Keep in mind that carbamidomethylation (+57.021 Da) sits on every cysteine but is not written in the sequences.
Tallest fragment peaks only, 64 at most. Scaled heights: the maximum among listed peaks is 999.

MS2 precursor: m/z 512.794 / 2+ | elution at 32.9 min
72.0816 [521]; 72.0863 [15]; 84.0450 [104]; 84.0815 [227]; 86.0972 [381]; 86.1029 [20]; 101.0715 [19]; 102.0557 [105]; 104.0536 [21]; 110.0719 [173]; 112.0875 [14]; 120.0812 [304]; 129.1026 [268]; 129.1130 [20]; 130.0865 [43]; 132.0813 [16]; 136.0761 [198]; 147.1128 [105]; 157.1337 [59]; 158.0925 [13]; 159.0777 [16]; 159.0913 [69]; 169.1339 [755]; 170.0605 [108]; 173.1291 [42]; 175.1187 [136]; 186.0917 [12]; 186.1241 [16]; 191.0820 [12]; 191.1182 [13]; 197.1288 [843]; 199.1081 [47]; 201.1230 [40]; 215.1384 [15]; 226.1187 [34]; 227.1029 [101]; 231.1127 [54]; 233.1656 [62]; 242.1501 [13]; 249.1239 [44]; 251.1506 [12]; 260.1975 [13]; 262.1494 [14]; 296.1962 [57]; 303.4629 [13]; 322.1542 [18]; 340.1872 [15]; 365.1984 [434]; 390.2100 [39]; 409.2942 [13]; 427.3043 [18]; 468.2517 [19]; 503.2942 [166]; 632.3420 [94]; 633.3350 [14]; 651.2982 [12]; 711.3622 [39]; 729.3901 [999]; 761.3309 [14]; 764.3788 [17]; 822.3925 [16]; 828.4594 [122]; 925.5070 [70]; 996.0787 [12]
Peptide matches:
  VPVPEIQSR | 99%
Monoisotopic mass: 1023.5713 Da
Intensity explained: 70%
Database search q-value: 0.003
From protein: NADH dehydrogenase [ubiquinone] 1 alpha subcomplex subunit 10, mitochondrial (NDUFA10, A0ABI7X5N5)
Location: 209-217
Protein's organism: Felis catus
Termini: one end was not made by the enzyme
Labelled peaks:
  72.0816 Imm-V
  84.0450 Imm-E-H2O
  86.0972 Imm-L/I
  101.0715 Imm-Q
  102.0557 Imm-E
  112.0875 Imm-R-NH3
  129.1130 Imm-R
  158.0925 y1-NH3
  169.1339 a2
  175.1187 y1
  197.1288 b2
  199.1081 int PE-CO
  227.1029 int PE
  242.1501 int IQ
  262.1494 y2
  296.1962 b3
  340.1872 int PEI
  365.1984 y6++
  390.2100 y3
  503.2942 y4
  632.3420 y5
  729.3901 y6
  828.4594 y7
  925.5070 y8

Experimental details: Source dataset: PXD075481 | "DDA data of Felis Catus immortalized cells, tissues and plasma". Biological source: Felis catus. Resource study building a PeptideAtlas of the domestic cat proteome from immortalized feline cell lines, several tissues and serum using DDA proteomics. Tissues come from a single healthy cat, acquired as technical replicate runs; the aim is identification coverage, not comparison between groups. Experimental condition: material: brain tissue; health: healthy. Proteolytic enzyme: trypsin. The peptide ions were fragmented by HCD; the mass spectrometer was Q Exactive HF.